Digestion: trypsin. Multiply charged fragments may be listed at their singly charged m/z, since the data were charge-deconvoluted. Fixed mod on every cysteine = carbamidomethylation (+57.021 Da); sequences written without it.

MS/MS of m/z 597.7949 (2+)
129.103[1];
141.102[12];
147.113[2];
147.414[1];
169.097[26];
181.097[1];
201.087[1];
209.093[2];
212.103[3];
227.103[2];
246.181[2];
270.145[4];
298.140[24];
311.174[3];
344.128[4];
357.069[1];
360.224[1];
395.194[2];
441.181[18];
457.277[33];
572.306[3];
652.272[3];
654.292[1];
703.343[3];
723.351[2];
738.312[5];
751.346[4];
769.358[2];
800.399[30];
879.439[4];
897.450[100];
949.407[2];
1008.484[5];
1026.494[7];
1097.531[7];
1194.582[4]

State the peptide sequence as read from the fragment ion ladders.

The precursor, m/z 597.7949 with charge state 2+, has neutral mass 1193.575 Da.

y ladder, read from the C-terminal end, beginning with water plus a proton (19.018):
y1 147.113: +128.095 = K
y2 246.181: +99.068 = V
y3 360.224: +114.043 = N
y4 457.277: +97.053 = P
y5 572.306: +115.029 = D
y6 703.343: +131.037 = M
y7 800.399: +97.056 = P
y8 897.450: +97.051 = P
y9 1026.494: +129.044 = E
y10 1097.531: +71.037 = A
Subtract the last y ion from the whole peptide (MH+): 97.05 = P

b ions: N-terminus first, starting mass one proton (1.007):
b2 169.097: +168.090 = possibly A + P (order not shown)
b3 298.140: +129.043 = E
b4 395.194: +97.054 = P
b ion 738.312: +343.118 = an open gap
b ion 949.407: +211.095 = possibly N + P (order not shown)
Spacing between the final b ion and MH+ minus water: 227.16 = possibly K + V (order not shown)

PAEPPMDPNVK, calculated mass 1193.575 Da, is the peptide that was matched.

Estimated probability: 0.99
Peak labels: 129.103 is y1-H2O, 141.102 is a2, 147.113 is y1, 169.097 is b2, 201.087 is internal-AE, 209.093 is internal-EP-H2O, 212.103 is internal-PN, 227.103 is internal-EP, 246.181 is y2, 270.145 is a3, 298.140 is b3, 311.174 is internal-PNV, 344.128 is internal-PMD, 360.224 is y3, 395.194 is b4, 441.181 is internal-PPMD, 457.277 is y4, 572.306 is y5, 652.272 is internal-PPMDPN, 654.292 is internal-PMDPNV, 703.343 is y6, 738.312 is b7, 800.399 is y7, 879.439 is y8-H2O, 897.450 is y8, 949.407 is b9, 1008.484 is y9-H2O, 1026.494 is y9, 1097.531 is y10, 1194.582 is parent